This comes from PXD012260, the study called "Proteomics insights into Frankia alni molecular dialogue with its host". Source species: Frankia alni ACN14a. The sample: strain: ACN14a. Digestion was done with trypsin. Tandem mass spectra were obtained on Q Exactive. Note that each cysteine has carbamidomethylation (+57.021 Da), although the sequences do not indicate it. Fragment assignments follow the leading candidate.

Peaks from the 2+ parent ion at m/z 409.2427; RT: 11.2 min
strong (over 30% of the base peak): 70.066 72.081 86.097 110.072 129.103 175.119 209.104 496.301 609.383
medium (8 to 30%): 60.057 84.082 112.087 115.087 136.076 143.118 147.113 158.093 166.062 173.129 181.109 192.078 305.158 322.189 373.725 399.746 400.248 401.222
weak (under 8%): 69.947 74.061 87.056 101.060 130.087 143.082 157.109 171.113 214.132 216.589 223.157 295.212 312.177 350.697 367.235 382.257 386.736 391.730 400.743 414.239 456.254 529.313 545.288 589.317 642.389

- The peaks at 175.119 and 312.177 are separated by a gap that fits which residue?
  gap=137.058; residue=histidine (H); residue mass=137.059

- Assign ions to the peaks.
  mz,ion
175.119,y1 +R
312.177,y2 +H
496.301,y4 +AL
609.383,y5 +L
373.725,y6^2 +H
209.104,b2 +AH
322.189,b3 +L
157.109,y1-18
158.093,y1-17
181.109,a2
86.097,imm L/I
110.072,imm H
112.087,imm R-17

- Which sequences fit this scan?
  AHLALHR, probability 98%

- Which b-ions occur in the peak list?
  b2 and b3.

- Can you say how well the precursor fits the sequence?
  Theoretical m/z 409.2432; mass error -1.2 ppm.

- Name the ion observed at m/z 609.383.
  mz=609.383; ion=y5; description=the last 5 residues (LALHR), charge 1+